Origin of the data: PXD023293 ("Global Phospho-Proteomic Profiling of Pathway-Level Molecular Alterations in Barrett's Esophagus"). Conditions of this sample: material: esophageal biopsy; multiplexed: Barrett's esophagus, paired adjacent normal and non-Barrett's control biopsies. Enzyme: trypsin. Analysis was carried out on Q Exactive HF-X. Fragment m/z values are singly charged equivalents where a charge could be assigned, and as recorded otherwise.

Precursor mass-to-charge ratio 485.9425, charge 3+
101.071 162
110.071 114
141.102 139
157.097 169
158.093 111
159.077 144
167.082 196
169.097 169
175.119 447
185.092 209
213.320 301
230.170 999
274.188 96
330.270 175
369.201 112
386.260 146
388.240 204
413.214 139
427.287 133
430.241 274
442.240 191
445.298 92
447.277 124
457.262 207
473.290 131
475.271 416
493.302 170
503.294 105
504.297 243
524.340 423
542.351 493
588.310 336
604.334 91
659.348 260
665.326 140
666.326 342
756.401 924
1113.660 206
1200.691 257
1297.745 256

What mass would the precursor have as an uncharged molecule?
1454.806 Da, found by subtracting 1.00728 from the m/z and multiplying the difference by 3.

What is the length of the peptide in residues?
Its length is 13 residues.

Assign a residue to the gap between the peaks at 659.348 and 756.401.
With a residue mass of 97.053, proline (P) matches the gap of 97.053.

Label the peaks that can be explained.
175.119 y1
430.241 y4
588.310 y6
659.348 y7
756.401 y8
1113.660 y9
1200.691 y10
1297.745 y11
159.077 b2
158.093 y1-NH3
413.214 y4-NH3
524.340 PSK[TMT6plex]-H2O internal
542.351 PSK[TMT6plex] internal
230.170 tag ion

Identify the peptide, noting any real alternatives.
#1 ASPSK[TMT6plex]PASAPASR (0.99)

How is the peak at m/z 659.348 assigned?
It is y7 at m/z 659.348: the last 7 residues (ASAPASR), charge 1+.